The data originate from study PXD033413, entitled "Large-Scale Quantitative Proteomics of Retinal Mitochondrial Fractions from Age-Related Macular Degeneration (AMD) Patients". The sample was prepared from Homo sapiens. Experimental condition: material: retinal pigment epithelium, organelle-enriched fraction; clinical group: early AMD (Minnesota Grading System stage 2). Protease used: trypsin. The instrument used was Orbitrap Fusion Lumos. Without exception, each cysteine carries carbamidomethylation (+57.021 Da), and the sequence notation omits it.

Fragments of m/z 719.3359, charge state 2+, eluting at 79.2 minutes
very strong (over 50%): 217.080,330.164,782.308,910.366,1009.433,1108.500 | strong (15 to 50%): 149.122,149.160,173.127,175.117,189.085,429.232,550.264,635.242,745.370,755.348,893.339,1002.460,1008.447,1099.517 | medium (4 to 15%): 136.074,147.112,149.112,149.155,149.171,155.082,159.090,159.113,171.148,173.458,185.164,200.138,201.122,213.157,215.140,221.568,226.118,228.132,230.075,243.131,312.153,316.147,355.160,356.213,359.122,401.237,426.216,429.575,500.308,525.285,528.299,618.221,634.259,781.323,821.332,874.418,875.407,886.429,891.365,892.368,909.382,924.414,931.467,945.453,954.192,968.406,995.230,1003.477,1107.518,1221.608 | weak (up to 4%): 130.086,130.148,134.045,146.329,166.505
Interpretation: unknown
Observed mass: 1436.657 Da